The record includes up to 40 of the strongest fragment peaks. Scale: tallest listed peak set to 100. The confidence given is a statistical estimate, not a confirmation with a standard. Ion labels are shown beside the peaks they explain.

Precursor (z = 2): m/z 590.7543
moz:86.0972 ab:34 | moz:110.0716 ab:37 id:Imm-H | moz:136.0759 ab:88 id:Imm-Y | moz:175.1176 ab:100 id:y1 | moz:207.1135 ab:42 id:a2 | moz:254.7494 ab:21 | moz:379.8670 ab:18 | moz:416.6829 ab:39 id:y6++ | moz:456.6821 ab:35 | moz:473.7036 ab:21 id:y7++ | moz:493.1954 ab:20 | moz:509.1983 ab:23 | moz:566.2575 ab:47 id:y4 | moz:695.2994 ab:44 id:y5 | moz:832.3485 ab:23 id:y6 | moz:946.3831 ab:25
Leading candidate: YANHEEFDR
How sure: 99%
Mods: none; Calculated mass: 1179.4945 Da; Mass error: -0.4 ppm; Intensity explained: 71%; Backbone bonds with an ion: 5 of 8; Protein: Polyribonucleotide nucleotidyltransferase (pnp, Q04LT4); Position in protein: 283-291; Species: Streptococcus pneumoniae; Stretches of unproven order: Y1-A2, E6-D8

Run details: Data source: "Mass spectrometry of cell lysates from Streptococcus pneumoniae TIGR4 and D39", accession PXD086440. Species in the dataset: Streptococcus pneumoniae TIGR4 and Streptococcus pneumoniae D39. Cleaved with trypsin. These spectra were measured on Q Exactive HF.